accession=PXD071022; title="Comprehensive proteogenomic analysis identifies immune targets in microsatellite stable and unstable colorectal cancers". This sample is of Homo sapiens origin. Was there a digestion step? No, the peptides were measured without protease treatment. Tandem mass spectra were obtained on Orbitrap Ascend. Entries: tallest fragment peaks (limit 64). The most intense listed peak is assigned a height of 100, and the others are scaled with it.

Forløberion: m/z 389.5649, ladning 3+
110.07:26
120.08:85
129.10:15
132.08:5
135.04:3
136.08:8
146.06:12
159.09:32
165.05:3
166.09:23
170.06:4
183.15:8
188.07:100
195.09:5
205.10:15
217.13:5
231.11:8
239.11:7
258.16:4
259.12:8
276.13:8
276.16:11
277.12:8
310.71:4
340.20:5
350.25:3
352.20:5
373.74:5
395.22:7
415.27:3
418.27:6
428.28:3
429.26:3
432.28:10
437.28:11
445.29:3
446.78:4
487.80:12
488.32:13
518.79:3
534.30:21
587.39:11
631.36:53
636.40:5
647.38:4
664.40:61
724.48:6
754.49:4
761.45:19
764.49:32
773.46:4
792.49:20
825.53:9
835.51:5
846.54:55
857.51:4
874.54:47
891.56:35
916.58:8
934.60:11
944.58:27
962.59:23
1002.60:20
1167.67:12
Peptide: HTKRVGIVAW (secure)
Modifications: none
Elemental formula: C54H87N17O12
Mass error: +0.7 ppm
From protein: Coronin-1A (CORO1A, P31146)
Taxon: Homo sapiens
Marked peaks: immonium H at 110.07, immonium W at 159.09, y1+ at 205.10, b2+ at 239.11, y2+ at 276.13, b6++ at 340.20, b8-H2O++ at 437.28, a7+ at 764.49, b7+ at 792.49, b8+ at 891.56, a9+ at 934.60, b9-H2O+ at 944.58, b9+ at 962.59